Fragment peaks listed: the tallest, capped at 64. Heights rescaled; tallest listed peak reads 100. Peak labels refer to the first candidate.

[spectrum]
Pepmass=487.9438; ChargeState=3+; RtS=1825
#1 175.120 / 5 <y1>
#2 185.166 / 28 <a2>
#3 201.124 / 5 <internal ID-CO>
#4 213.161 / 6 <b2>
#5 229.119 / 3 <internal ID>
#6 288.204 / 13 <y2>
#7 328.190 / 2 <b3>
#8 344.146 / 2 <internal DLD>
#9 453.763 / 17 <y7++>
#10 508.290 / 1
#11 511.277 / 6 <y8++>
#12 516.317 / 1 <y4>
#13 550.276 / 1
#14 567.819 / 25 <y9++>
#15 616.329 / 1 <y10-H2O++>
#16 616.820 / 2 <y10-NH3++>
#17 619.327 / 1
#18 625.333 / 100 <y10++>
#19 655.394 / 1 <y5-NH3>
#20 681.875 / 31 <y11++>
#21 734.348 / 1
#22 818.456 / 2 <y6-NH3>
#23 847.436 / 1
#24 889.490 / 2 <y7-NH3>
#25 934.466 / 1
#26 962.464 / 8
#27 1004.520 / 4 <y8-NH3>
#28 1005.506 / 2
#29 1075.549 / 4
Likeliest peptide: VIDLDAYRVELR
ID confidence: confident, 99%
Lower-ranked matches: -
Mods: none
Formula: C65H108N18O20
Precursor error: +7.4 ppm
Matched intensity: 92%
Backbone bonds with an ion: 8 of 11
Source protein: NADP-dependent malic enzyme-related protein (DVU_0414, Q72F04)
Protein positions: 407-418
Species: Nitratidesulfovibrio vulgaris
Precursor neutral mass: 1460.810 Da
Order taken from the database: A6-R8, V9-E10

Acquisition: Organisms in this study: Nitratidesulfovibrio vulgaris str. Hildenborough and Methanococcus maripaludis S2. Digestion of the proteins employed trypsin. For these measurements the instrument was Orbitrap Exploris 480 and fragmentation was done by HCD.